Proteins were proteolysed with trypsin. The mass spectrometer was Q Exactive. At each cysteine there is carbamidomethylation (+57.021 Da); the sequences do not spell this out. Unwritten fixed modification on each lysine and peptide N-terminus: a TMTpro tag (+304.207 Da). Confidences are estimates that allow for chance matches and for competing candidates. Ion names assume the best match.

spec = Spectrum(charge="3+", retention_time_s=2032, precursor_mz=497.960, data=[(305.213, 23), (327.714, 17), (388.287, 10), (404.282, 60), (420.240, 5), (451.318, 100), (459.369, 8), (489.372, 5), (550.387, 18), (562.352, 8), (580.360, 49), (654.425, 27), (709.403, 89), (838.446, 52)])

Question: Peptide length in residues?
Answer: Residue count: 7.

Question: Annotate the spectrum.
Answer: 451.318 (y1), 580.360 (y2), 709.403 (y3), 838.446 (y4), 404.282 (b1), 654.425 (b3), 327.714 (b3^2), 562.352 (y2-H2O), 489.372 (a2), 305.213 (whole tag)

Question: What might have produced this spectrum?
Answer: VLHEEEK, 99%

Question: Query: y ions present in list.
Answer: y1, y2, y3 and y4.

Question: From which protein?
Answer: G protein pathway suppressor 2 (GPS2, Q13227), residues 93 to 99.

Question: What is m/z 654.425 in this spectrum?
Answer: m/z 654.425 corresponds to b3, i.e. the first 3 residues (VLH), charge 1+.